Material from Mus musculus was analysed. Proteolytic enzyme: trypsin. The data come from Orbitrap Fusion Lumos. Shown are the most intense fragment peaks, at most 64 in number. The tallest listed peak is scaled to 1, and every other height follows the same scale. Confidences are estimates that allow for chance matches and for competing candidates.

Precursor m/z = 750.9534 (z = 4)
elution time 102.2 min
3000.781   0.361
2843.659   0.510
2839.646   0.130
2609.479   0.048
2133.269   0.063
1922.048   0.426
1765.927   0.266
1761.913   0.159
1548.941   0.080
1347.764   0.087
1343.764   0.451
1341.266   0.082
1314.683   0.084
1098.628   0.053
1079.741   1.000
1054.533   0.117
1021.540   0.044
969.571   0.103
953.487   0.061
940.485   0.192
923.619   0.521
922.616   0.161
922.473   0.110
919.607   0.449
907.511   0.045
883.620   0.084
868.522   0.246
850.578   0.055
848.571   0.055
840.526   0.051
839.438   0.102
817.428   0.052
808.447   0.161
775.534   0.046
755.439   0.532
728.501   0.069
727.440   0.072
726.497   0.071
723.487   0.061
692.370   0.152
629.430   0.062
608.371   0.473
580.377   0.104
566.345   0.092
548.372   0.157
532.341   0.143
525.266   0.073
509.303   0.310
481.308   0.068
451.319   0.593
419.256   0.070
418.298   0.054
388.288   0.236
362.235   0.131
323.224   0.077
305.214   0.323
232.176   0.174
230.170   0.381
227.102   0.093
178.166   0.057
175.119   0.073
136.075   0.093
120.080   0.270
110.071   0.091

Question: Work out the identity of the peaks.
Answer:
* 451.319 = y(1) +K[TMTpro]
* 883.620 = y(2) +K[TMTpro]
* 1079.741 = y(4) +PV
* 2133.269 = y(10)
* 362.235 = b(1) +[TMTpro]-G
* 509.303 = b(2) +F
* 608.371 = b(3) +V
* 755.439 = b(4) +F
* 868.522 = b(5) +I
* 969.571 = b(6) +T
* 1548.941 = b(8) +FK[TMTpro]
* 1922.048 = b(11) +EED
* 1098.628 = b(7)-H2O
* 481.308 = a(2)
* 580.377 = a(3)
* 727.440 = a(4)
* 840.526 = a(5)
* 3000.781 = prec
* 629.430 = int(PVK[TMTpro])
* 120.080 = Imm-F
* 305.214 = intact tag

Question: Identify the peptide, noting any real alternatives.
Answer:
* [TMTpro]-GFVFITFK[TMTpro]EEDPVK[TMTpro]K[TMTpro]	confident

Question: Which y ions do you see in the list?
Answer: y1, y2, y4 and y10.

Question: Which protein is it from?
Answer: Heterogeneous nuclear ribonucleoprotein A/B (Hnrnpab, Q99020), residues 201 to 215.

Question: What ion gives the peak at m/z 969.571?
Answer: The ion b(6) accounts for m/z 969.571: the first 6 residues (GFVFIT), charge 1+.

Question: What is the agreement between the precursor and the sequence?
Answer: Calculation gives m/z 750.9533, hence an error of +0.1 ppm.